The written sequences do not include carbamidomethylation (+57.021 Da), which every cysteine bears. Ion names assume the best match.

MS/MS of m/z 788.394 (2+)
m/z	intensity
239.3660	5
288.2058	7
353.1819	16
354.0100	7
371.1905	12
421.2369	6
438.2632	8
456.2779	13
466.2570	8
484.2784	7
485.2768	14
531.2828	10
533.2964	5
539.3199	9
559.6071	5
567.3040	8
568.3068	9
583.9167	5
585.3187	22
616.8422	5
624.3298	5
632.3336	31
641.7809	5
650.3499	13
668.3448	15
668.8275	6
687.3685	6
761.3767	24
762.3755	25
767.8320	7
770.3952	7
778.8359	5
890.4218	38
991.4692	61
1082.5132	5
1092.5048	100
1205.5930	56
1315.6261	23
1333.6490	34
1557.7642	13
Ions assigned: 288.2058 y2 | 531.2828 y4 | 632.3336 y5 | 761.3767 y6 | 890.4218 y7 | 991.4692 y8 | 1092.5048 y9 | 1205.5930 y10 | 1333.6490 y11 | 371.1905 b3 | 484.2784 b4 | 585.3187 b5 | 1315.6261 y11-18 | 353.1819 b3-18 | 466.2570 b4-18 | 567.3040 b5-18 | 568.3068 b5-17 | 456.2779 a4
Rank 1: EIQLTTEETNELR [high]
Modified residues: none; Elemental formula: C65H110N18O27; Share of listed intensity explained: 72%; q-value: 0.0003; Measured neutral mass: 1574.773 Da

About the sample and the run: This sample is of Mus musculus origin. The study maps the interaction partners of the meiotic protein TESMIN in mouse testicular germ cells. Transgenic mice expressing TESMIN fused to BioID2 or TurboID, on Tesmin knockout or heterozygous backgrounds, were compared with wild type. Anti-FLAG immunoprecipitation and streptavidin pull-down of biotinylated proteins were followed by mass spectrometry; biotin was supplied in culture medium or by injection. Enzyme used for proteolysis: trypsin. The experiment used timsTOF Pro as its mass spectrometer.